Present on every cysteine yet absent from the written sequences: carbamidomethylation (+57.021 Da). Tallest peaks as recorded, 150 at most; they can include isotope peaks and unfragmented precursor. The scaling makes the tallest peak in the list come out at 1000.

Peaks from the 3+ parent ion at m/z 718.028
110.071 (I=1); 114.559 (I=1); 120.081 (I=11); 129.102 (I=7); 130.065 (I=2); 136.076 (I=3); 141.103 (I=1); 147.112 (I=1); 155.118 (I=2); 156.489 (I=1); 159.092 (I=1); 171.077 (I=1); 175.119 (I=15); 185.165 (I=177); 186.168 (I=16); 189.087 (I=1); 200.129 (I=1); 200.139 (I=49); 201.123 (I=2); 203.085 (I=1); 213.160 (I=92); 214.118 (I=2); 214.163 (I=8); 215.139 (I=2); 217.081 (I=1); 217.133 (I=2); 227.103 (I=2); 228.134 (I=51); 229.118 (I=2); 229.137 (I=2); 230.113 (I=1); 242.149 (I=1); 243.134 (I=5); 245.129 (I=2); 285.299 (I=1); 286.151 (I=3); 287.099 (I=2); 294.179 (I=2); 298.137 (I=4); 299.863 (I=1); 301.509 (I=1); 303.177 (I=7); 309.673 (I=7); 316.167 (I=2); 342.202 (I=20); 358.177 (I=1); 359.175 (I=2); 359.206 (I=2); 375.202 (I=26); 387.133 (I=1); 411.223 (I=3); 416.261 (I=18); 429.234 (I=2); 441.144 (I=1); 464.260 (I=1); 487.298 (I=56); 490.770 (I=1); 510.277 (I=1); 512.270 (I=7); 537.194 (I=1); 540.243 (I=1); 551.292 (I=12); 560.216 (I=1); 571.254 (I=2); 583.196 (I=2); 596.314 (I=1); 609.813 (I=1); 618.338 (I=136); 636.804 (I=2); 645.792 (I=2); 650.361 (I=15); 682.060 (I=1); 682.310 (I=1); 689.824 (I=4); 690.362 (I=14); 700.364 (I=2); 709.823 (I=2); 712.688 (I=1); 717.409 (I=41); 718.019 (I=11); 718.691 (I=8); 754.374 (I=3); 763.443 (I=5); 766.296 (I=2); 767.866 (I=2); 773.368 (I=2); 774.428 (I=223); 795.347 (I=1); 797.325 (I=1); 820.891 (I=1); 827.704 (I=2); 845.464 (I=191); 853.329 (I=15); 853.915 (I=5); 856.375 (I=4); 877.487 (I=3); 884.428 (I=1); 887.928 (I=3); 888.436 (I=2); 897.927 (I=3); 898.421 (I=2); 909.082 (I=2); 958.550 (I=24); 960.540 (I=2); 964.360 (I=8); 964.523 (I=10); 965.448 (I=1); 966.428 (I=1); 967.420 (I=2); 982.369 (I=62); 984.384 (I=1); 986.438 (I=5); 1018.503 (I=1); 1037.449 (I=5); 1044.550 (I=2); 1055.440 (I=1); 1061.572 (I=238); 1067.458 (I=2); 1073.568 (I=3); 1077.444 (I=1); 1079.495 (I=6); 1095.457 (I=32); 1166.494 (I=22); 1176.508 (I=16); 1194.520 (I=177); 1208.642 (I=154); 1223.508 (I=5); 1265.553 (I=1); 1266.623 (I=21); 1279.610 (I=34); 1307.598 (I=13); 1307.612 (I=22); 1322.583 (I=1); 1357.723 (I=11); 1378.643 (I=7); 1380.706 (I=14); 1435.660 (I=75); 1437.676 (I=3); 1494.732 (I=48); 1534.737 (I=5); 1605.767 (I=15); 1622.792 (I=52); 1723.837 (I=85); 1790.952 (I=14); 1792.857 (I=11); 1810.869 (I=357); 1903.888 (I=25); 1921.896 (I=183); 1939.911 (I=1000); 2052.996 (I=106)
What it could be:
* VIESTQDLGNDLAGVMALQR, carrying a sodium ion in place of a proton (+21.982 Da) at an undetermined site (0.90)
From protein: Spectrin beta chain, non-erythrocytic 1 (SPTBN1, Q01082)
Protein positions: 977-996
Fragment matches: 175.119: y1; 303.177: y2; 416.261: y3; 487.298: y4; 618.338: y5; 309.673: y5^2+; 359.206: y6^2+; 774.428: y7; 845.464: y8; 958.550: y9; 1073.568: y10; 1357.723: y13; 1494.732: y14; 1622.792: y15; 1723.837: y16; 1810.869: y17; 1939.911: y18; 2052.996: y19; 213.160: b2; 342.202: b3; 429.234: b4; 795.347: b7; 965.448: b9; 1079.495: b10; 1194.520: b11; 1307.612: b12; 1378.643: b13; 1435.660: b14; 1534.737: b15; 286.151: y2-NH3; 1605.767: y15-NH3; 853.915: y16-NH3^2+; 1792.857: y17-H2O; 1921.896: y18-H2O; 411.223: b4-H2O; 512.270: b5-H2O; 1176.508: b11-H2O; 185.165: a2; 1279.610: a12; 171.077: internal-ST-H2O; 189.087: internal-ST; 201.123: internal-DL-CO; 203.085: internal-MA; 215.139: internal-IE-CO; 217.081: internal-ES; 228.134: internal-AGV; 229.118: internal-DL; 230.113: internal-TQ; 242.149: internal-LQ; 243.134: internal-IE; 287.099: internal-GND; 316.167: internal-MAL; 359.175: internal-AGVM; 186.168: a2 isotope; 214.163: b2 isotope; 229.137: internal-AGV isotope

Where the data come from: The sample originates from Homo sapiens. Sample details: strain: Jurkat T cells with Raji B cells; material: cell lysate; extract: Strep-Tactin affinity purification of PD-1 complexes. The peptides come from proteins digested with trypsin. The instrument in this experiment was Orbitrap Fusion Lumos. Where isotope peaks gave a fragment's charge, it was converted to its singly charged m/z.